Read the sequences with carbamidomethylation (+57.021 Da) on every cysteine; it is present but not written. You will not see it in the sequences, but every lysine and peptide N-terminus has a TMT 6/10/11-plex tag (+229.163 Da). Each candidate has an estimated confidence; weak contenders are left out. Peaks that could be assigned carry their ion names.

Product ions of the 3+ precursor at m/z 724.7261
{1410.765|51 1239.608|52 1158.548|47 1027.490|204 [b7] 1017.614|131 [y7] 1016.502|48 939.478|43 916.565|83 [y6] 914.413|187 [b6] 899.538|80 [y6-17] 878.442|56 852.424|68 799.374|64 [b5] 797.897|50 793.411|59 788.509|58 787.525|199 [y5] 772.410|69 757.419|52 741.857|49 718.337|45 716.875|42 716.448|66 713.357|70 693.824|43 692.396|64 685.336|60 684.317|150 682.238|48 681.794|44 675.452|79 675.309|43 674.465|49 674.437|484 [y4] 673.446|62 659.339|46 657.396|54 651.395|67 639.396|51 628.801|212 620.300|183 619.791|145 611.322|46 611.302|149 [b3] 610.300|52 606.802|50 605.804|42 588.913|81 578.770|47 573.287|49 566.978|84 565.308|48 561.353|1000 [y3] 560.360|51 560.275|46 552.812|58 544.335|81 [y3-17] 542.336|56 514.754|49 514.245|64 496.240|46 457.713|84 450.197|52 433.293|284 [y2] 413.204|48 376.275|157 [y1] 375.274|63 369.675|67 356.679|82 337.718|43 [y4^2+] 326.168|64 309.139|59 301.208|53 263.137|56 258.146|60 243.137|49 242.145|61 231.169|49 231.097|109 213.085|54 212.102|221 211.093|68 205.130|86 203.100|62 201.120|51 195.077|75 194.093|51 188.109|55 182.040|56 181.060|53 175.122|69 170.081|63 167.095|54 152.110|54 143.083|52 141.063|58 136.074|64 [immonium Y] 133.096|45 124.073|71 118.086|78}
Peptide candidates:
#1 YM(+15.99)ATSDLQTELIQGK (99%)
Chemical formula: C89[13C]8H160N20[15N]2O31S | Calculated monoisotopic mass: 2171.1550 Da | Precursor mass error: +0.7 ppm | Share of listed intensity explained: 37% | Precursor neutral mass: 2171.156 Da | Order not shown by the fragments: Y1-A3, T4-S5

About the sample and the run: Sample conditions: organism: Haematococcus pluvialis; material: extracellular vesicles from culture medium; treatment: high light (350 µmol/m2/s) and sodium acetate (45 mM) stress; extract: exosome protein extraction kit, tryptic peptides; method: TMT labelling, HPLC fractionation, LC-MS/MS. Peptides were produced with trypsin as the protease.